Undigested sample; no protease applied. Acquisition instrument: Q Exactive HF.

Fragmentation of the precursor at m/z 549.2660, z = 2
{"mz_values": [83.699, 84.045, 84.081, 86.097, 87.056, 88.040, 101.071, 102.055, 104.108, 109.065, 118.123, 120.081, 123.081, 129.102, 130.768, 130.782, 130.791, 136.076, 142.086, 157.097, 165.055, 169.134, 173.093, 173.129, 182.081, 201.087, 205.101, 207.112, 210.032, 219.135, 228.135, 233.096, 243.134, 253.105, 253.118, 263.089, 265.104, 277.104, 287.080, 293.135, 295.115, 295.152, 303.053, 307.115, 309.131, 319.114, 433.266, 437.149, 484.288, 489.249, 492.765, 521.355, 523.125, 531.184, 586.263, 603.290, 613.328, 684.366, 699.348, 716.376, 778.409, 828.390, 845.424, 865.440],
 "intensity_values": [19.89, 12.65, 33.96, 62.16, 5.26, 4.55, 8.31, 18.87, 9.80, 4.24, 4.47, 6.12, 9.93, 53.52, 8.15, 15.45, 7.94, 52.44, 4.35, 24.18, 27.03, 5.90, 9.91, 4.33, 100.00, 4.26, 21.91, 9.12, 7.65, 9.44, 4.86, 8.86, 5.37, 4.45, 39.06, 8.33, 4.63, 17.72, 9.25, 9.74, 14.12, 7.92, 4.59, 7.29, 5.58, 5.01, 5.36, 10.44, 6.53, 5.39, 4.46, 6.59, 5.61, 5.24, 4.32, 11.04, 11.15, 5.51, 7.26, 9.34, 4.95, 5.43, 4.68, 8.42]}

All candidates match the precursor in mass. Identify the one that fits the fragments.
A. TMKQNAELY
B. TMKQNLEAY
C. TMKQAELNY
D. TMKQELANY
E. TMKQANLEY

B, i.e. TMKQNLEAY.

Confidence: almost certain
Peaks accounted for:
  182.081 y1
  253.118 y2
  865.440 y7
  233.096 b2
  489.249 b4
  603.290 b5
  716.376 b6
  845.424 b7
  586.263 b5-NH3
  699.348 b6-NH3
  828.390 b7-NH3
  205.101 a2
  173.093 internal-EA-CO
  201.087 internal-EA
  228.135 internal-NL
  243.134 internal-LE
  484.288 internal-KQNL
  84.045 imm E-H2O
  84.081 imm K-NH3
  86.097 imm L/I
  87.056 imm N
  101.071 imm Q
  102.055 imm E
  136.076 imm Y